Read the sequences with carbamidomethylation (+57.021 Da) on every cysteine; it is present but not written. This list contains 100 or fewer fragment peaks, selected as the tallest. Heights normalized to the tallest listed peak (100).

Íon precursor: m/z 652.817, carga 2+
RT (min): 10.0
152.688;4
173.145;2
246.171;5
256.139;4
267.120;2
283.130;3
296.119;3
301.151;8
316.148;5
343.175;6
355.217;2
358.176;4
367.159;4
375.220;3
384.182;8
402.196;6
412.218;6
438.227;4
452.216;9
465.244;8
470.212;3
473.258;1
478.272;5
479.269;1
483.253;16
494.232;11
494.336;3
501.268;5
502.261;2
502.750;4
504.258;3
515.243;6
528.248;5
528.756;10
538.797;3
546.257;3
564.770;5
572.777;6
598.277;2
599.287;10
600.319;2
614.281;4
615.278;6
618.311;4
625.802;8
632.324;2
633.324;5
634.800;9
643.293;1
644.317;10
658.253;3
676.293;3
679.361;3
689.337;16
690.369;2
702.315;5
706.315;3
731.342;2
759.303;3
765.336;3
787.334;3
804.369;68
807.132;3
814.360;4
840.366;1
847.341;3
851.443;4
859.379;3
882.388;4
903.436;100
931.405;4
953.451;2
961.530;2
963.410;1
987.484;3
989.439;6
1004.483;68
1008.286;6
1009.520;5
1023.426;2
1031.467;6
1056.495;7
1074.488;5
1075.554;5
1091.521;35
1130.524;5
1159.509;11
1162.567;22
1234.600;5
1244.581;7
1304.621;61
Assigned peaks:
- 301.15: b4
- 316.15: int TVD
- 375.22: y3
- 384.18: b5-H2O
- 402.20: b5
- 452.22: y8++
- 483.25: b6-H2O
- 494.23: y9-NH3++
- 501.27: b6
- 502.75: y9++
- 504.26: y4
- 546.26: y10++
- 572.78: y11-H2O++
- 598.28: b7-H2O
- 632.32: y5
- 644.32: precursor-NH3++
- 689.34: y6
- 787.33: y7-NH3
- 804.37: y7
- 903.44: y8
- 1004.48: y9
- 1074.49: y10-NH3
- 1091.52: y10
- 1162.57: y11
- 1304.62: precursor
Interpretation: AAASTVDGQEEVK
Assignment confidence: 99%
Runners-up: none
Calculated mass: 1303.6256 Da
Matched intensity: 63%
Cleavages seen: 9 of 12
From protein: WIBG Mago-binding domain-containing protein (PDIGIT_LOCUS8331, A0A9W4UID4)
Taxon: Periconia digitata
Precursor neutral mass: 1303.619 Da
Residues the ladder does not order: E11-K13

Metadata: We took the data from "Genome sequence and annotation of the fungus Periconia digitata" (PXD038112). The sample originates from Periconia digitata. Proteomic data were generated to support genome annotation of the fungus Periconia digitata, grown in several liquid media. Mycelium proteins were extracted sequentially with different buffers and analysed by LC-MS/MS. Experimental condition: strain: Y3 (CNCM I-4278); material: mycelium. Proteins were subjected to digestion with trypsin. The mass spectrometer used for acquisition was timsTOF Pro.